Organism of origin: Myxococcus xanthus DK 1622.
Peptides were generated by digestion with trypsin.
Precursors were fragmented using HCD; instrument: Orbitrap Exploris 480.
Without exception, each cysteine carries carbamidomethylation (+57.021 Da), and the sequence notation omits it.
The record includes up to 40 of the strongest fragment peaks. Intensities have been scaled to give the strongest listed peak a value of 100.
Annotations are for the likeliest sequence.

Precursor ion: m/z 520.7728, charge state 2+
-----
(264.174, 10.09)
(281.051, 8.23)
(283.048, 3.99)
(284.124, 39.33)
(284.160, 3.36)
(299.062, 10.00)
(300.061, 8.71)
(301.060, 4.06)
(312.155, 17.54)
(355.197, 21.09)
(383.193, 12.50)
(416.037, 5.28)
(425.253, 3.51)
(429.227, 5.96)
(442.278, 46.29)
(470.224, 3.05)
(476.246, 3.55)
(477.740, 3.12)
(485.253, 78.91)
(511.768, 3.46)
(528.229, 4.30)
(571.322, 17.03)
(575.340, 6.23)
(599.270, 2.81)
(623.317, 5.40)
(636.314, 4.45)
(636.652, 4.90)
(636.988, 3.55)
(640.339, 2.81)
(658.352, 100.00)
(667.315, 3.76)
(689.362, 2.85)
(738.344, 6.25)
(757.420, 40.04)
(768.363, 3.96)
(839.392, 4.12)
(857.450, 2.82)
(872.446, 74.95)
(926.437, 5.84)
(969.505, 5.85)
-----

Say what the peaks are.
284.124 [b3]; 312.155 [internal PDV]; 355.197 [a4]; 383.193 [b4]; 425.253 [y4-17]; 442.278 [y4]; 470.224 [b5]; 476.246 [y9-18^2+]; 485.253 [y9^2+]; 511.768 [parent-18^2+]; 528.229 [internal PDVSE]; 571.322 [y5]; 599.270 [b6]; 640.339 [y6-18]; 658.352 [y6]; 757.420 [y7]; 872.446 [y8]; 969.505 [y9]

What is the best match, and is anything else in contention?
#1 APDVSEPAVR (0.99)

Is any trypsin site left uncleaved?
No missed sites.